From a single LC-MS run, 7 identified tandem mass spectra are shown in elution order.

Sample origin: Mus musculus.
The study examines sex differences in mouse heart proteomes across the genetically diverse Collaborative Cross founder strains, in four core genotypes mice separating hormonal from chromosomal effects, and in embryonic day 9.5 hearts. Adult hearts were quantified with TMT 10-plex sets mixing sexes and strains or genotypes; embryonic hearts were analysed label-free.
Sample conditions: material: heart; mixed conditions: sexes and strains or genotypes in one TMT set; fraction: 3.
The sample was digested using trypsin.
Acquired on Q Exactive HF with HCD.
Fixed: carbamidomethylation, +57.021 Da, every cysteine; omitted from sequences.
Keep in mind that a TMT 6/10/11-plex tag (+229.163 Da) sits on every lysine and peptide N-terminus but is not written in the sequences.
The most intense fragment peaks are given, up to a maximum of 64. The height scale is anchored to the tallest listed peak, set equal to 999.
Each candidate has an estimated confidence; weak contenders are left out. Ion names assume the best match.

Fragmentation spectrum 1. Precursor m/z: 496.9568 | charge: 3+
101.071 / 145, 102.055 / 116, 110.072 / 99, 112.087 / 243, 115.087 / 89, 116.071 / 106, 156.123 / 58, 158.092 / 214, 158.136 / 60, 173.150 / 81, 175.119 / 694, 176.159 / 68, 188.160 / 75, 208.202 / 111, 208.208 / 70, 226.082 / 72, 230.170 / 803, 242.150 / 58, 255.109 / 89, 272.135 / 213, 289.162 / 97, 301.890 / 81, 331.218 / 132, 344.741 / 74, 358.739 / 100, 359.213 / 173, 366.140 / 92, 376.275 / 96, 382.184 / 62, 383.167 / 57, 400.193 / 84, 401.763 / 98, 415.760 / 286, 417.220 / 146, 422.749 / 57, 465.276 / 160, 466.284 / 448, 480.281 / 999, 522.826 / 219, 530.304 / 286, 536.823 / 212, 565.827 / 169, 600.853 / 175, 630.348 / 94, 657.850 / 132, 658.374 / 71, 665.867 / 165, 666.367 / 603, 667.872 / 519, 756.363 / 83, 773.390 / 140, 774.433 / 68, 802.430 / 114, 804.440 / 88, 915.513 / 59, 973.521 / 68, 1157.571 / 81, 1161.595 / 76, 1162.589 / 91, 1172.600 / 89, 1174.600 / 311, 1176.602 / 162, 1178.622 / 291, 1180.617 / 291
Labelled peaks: 175.119 is y1 +R | 289.162 is y2 +N | 417.220 is y3 +Q | 530.304 is y4 +I | 773.390 is y6 +NE | 565.827 is y7^2 +K | 359.213 is b1 +E | 358.739 is b2^2 +K | 415.760 is b3^2 +N | 480.281 is b4^2 +E | 536.823 is b5^2 +I | 600.853 is b6^2 +Q | 158.092 is y1-NH3 | 272.135 is y2-NH3 | 400.193 is y3-NH3 | 756.363 is y6-NH3 | 331.218 is a1 | 101.071 is immonium Q | 102.055 is immonium E | 112.087 is immonium R-NH3 | 230.170 is whole tag
Sequence: EKNEIQNR [near certain]
Share of listed intensity explained: 48%; Organism: Mus musculus; Observed mass: 1487.849 Da

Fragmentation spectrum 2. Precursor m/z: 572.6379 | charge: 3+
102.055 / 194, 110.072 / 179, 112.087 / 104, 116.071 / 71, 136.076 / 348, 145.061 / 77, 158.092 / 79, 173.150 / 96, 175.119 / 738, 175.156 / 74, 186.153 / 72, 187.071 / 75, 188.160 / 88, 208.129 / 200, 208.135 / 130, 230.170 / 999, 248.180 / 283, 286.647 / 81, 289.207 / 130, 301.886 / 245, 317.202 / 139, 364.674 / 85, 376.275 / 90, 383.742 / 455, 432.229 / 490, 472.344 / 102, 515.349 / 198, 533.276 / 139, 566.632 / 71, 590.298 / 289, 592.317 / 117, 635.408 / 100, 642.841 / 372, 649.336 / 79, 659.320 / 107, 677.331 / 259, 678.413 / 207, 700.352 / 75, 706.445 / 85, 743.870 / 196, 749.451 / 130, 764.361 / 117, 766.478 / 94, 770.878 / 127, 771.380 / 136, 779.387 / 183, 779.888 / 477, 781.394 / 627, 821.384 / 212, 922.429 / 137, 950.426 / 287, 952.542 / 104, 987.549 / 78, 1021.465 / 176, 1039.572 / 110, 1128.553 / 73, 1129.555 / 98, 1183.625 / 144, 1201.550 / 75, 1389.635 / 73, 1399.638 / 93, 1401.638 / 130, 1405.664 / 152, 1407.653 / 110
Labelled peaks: 175.119 is y1 +R | 766.478 is y4 +AYK | 383.742 is y4^2 | 952.542 is y6 +GE | 1039.572 is y7 +S | 1183.625 is y9 +GS | 592.317 is y9^2 | 642.841 is y10^2 +T | 700.352 is y11^2 +D | 317.202 is b1 +S | 432.229 is b2 +D | 533.276 is b3 +T | 590.298 is b4 +G | 677.331 is b5 +S | 764.361 is b6 +S | 821.384 is b7 +G | 950.426 is b8 +E | 1021.465 is b9 +A | 158.092 is y1-NH3 | 515.349 is y2-NH3 | 678.413 is y3-NH3 | 749.451 is y4-NH3 | 659.320 is b5-H2O | 289.207 is a1 | 649.336 is a5 | 922.429 is a8 | 566.632 is p-H2O^3 | 145.061 is int GS | 187.071 is int GE | 102.055 is immonium E | 112.087 is immonium R-NH3 | 136.076 is immonium Y | 230.170 is whole tag
Sequence: SDTGSSGEAYKR [near certain]
Share of listed intensity explained: 61%; Organism: Mus musculus; Observed mass: 1714.892 Da

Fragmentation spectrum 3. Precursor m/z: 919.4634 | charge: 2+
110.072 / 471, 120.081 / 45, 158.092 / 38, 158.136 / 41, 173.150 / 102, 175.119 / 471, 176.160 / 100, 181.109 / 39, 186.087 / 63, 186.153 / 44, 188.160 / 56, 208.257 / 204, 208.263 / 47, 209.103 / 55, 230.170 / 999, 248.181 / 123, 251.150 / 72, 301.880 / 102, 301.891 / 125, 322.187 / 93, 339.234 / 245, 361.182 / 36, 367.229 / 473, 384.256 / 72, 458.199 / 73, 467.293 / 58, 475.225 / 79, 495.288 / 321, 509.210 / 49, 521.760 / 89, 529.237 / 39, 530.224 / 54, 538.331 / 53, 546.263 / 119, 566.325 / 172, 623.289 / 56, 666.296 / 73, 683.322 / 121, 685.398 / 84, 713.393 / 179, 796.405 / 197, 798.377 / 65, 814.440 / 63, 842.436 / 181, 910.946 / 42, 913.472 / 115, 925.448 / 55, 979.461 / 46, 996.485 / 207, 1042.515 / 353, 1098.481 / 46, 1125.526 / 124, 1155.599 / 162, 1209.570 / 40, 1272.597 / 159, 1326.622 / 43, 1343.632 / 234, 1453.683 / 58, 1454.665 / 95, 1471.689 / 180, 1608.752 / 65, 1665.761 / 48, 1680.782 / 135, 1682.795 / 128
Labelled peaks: 175.119 is y1 +R | 361.182 is y3 +AD | 475.225 is y4 +N | 546.263 is y5 +A | 683.322 is y6 +H | 796.405 is y7 +L | 925.448 is y8 +E | 996.485 is y9 +A | 1125.526 is y10 +E | 1272.597 is y11 +F | 1343.632 is y12 +A | 1471.689 is y13 +Q | 367.229 is b1 +H | 495.288 is b2 +Q | 566.325 is b3 +A | 713.393 is b4 +F | 842.436 is b5 +E | 913.472 is b6 +A | 1042.515 is b7 +E | 521.760 is b7^2 | 1155.599 is b8 +L | 158.092 is y1-NH3 | 458.199 is y4-NH3 | 529.237 is y5-NH3 | 666.296 is y6-NH3 | 979.461 is y9-NH3 | 1453.683 is y13-H2O | 1454.665 is y13-NH3 | 339.234 is a1 | 467.293 is a2 | 538.331 is a3 | 685.398 is a4 | 814.440 is a5 | 910.946 is p-NH3^2 | 181.109 is int HA-CO | 186.087 is int AN | 209.103 is int HA | 251.150 is int LH | 322.187 is int LHA | 110.072 is immonium H | 120.081 is immonium F | 230.170 is whole tag
Sequence: HQAFEAELHANADR [near certain]
Share of listed intensity explained: 80%; Organism: Mus musculus; Observed mass: 1836.912 Da

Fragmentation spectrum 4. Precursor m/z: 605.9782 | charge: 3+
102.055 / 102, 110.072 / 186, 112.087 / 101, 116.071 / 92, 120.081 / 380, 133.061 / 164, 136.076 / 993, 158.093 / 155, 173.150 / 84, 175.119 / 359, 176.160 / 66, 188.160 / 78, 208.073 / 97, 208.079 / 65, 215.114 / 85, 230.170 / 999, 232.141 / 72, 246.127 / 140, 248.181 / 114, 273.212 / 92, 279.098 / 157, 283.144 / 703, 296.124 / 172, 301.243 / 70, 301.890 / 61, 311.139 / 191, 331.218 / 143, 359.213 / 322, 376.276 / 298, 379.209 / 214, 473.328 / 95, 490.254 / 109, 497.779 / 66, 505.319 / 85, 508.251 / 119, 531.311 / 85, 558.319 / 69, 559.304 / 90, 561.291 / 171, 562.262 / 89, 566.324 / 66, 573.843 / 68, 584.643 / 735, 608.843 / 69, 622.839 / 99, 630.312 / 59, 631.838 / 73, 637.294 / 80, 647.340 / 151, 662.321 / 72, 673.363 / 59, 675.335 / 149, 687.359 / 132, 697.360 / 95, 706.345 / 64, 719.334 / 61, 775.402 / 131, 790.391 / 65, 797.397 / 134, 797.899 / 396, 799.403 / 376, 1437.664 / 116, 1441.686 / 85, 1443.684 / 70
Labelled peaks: 175.119 is y1 +R | 232.141 is y2 +G | 379.209 is y3 +F | 508.251 is y4 +E | 637.294 is y5 +E | 497.779 is y6^2 +K | 359.213 is b1 +E | 490.254 is b2 +M | 561.291 is b3 +A | 675.335 is b4 +N | 158.093 is y1-NH3 | 215.114 is y2-NH3 | 331.218 is a1 | 647.340 is a4 | 584.643 is p-CH4SO^3 | 102.055 is immonium E | 112.087 is immonium R-NH3 | 120.081 is immonium F | 230.170 is whole tag
Sequence: EMANM(ox)KEEFGR [near certain]
Share of listed intensity explained: 40%; Organism: Mus musculus; Observed mass: 1814.913 Da

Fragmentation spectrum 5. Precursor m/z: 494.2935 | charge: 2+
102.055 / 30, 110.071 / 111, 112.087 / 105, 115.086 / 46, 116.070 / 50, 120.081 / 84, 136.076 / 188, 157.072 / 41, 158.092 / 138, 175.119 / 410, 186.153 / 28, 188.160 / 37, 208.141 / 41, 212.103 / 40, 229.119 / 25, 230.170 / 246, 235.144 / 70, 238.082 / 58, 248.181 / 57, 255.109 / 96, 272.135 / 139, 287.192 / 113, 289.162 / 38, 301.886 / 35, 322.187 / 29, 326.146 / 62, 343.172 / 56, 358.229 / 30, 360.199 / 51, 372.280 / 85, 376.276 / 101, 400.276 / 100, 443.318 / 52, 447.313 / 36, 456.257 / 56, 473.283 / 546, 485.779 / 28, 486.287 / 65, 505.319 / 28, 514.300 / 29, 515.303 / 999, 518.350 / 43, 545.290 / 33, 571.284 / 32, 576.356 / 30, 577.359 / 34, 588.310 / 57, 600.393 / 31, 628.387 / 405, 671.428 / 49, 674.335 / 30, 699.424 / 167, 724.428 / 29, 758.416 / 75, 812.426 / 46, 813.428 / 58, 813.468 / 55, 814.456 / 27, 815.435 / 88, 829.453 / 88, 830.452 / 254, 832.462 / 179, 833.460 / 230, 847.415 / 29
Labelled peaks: 175.119 is y1 +R | 289.162 is y2 +N | 360.199 is y3 +A | 473.283 is y4 +L | 588.310 is y5 +D | 287.192 is b1 +G | 400.276 is b2 +I | 515.303 is b3 +D | 628.387 is b4 +L | 699.424 is b5 +A | 813.468 is b6 +N | 158.092 is y1-NH3 | 272.135 is y2-NH3 | 343.172 is y3-NH3 | 456.257 is y4-NH3 | 571.284 is y5-NH3 | 372.280 is a2 | 600.393 is a4 | 671.428 is a5 | 485.779 is p-NH3^2 | 229.119 is int ID | 112.087 is immonium R-NH3 | 230.170 is whole tag
Sequence: GIDLANR [near certain]
Share of listed intensity explained: 59%; Organism: Mus musculus; Observed mass: 986.572 Da

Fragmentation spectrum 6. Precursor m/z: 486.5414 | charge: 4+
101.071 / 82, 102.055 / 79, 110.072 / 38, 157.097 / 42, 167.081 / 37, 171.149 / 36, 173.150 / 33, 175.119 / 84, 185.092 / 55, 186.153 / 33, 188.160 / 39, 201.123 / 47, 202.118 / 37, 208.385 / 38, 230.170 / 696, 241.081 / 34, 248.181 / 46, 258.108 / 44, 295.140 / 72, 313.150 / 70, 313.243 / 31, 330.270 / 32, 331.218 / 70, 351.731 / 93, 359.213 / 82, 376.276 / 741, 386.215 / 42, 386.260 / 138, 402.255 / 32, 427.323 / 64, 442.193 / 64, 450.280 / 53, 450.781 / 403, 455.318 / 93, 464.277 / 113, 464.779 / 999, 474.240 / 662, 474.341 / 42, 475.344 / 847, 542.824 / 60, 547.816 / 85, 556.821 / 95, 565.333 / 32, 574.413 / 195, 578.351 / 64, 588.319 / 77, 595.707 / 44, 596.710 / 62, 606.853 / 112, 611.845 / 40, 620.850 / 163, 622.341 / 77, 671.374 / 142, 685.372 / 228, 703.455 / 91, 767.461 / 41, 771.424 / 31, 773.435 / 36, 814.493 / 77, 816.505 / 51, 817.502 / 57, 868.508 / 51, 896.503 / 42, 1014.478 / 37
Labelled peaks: 376.276 is y1 +K | 475.344 is y2 +V | 574.413 is y3 +V | 703.455 is y4 +E | 359.213 is b1 +E | 474.240 is b2 +D | 464.779 is b4^2 +PK | 556.821 is b6^2 +PS | 620.850 is b7^2 +Q | 685.372 is b8^2 +E | 814.493 is y5-NH3 | 547.816 is b6-H2O^2 | 611.845 is b7-H2O^2 | 331.218 is a1 | 157.097 is int PS-CO | 167.081 is int PS-H2O | 185.092 is int PS | 258.108 is int QE | 295.140 is int PSQ-H2O | 313.150 is int PSQ | 427.323 is int PK-CO | 442.193 is int PSQE | 455.318 is int PK | 767.461 is int PKPSQ | 896.503 is int PKPSQE | 101.071 is immonium Q | 102.055 is immonium E | 230.170 is whole tag
Sequence: EDPKPSQEVVK [near certain]
Share of listed intensity explained: 71%; Organism: Mus musculus; Observed mass: 1942.136 Da

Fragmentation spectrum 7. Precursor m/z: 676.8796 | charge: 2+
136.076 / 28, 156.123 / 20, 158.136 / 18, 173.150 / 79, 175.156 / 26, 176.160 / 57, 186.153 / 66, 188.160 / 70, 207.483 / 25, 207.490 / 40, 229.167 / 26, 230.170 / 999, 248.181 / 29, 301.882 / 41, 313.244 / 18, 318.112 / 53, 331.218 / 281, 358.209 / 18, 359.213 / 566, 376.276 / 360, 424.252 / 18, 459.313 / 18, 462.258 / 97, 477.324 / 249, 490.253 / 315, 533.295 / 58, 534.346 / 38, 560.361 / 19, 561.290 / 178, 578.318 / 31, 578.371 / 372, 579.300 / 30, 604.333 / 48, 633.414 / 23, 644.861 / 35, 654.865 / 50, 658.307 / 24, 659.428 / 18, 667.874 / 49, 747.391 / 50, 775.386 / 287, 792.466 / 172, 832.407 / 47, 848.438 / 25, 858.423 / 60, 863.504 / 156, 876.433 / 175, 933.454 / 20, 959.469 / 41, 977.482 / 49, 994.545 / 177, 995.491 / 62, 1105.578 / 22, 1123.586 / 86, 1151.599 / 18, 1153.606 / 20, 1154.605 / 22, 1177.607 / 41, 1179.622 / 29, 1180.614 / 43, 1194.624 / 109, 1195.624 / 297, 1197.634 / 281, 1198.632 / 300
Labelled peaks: 376.276 is y1 +K | 477.324 is y2 +T | 578.371 is y3 +T | 792.466 is y5 +DV | 863.504 is y6 +A | 994.545 is y7 +M | 359.213 is b1 +E | 490.253 is b2 +M | 561.290 is b3 +A | 775.386 is b5 +DV | 876.433 is b6 +T | 977.482 is b7 +T | 459.313 is y2-H2O | 560.361 is y3-H2O | 659.428 is y4-H2O | 658.307 is b4-H2O | 858.423 is b6-H2O | 959.469 is b7-H2O | 331.218 is a1 | 462.258 is a2 | 533.295 is a3 | 747.391 is a5 | 848.438 is a6 | 667.874 is p-H2O^2 | 318.112 is int MAD | 230.170 is whole tag
Sequence: EMADVTTK [near certain]
Share of listed intensity explained: 69%; Organism: Mus musculus; Observed mass: 1351.745 Da